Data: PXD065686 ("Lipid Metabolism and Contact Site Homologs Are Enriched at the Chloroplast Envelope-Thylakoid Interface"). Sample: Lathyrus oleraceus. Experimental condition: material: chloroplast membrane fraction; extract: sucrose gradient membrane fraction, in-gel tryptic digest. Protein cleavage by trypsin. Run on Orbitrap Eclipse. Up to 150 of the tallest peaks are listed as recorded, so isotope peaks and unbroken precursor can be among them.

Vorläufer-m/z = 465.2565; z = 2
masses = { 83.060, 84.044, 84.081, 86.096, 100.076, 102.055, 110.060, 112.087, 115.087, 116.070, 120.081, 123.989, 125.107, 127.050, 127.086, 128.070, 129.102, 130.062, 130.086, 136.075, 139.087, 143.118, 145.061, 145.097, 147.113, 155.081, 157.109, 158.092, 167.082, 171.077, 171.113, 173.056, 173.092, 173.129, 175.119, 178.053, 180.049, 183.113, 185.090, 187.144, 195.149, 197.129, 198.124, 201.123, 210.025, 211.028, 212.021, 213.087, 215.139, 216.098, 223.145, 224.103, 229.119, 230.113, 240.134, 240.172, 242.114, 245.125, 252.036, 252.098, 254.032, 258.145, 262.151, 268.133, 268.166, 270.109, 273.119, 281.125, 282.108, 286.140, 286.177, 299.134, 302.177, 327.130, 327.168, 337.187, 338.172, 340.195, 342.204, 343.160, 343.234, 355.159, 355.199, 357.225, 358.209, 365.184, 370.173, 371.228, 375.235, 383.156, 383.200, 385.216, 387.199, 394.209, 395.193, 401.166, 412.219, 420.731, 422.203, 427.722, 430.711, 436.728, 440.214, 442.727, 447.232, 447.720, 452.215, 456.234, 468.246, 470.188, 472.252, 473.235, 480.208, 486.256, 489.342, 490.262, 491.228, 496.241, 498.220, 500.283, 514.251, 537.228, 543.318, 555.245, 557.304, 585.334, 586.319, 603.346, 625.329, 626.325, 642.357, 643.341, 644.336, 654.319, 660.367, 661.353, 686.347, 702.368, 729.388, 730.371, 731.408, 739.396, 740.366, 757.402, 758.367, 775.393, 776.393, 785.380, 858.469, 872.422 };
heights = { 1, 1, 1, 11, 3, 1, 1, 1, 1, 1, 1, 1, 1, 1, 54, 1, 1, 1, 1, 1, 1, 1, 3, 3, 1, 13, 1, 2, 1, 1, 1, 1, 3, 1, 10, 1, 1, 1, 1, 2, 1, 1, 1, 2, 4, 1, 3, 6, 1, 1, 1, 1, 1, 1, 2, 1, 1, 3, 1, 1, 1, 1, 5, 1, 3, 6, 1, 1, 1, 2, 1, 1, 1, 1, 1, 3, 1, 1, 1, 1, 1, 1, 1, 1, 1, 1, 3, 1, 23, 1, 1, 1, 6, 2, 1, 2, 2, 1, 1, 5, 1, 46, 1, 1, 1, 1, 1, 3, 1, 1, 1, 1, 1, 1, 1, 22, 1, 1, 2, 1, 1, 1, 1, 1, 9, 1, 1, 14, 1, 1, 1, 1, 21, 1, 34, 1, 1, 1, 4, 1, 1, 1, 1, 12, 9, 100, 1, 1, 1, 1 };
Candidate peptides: {"ATLSGLPDR": "99%"}
Modified residues: none | Elemental formula: C39H68N12O14 | Calculated mass: 928.4978 Da | Mass error: +0.7 ppm | Intensity explained: 17% | Cleavages seen: 7 of 8 | Precursor neutral mass: 928.498 Da
Assignments:
86.10	immonium L/I
112.09	immonium R-NH3
145.10	a2
155.08	b2-H2O
157.11	y1-H2O
158.09	y1-NH3
173.09	b2
175.12	y1
268.17	b3-H2O
273.12	y2-NH3
286.18	b3
355.20	b4-H2O
370.17	y3-NH3
387.20	y3
412.22	b5-H2O
420.73	y8-H2O++
500.28	y4
543.32	b6
557.30	y5
626.33	y6-H2O
644.34	y6
858.47	y8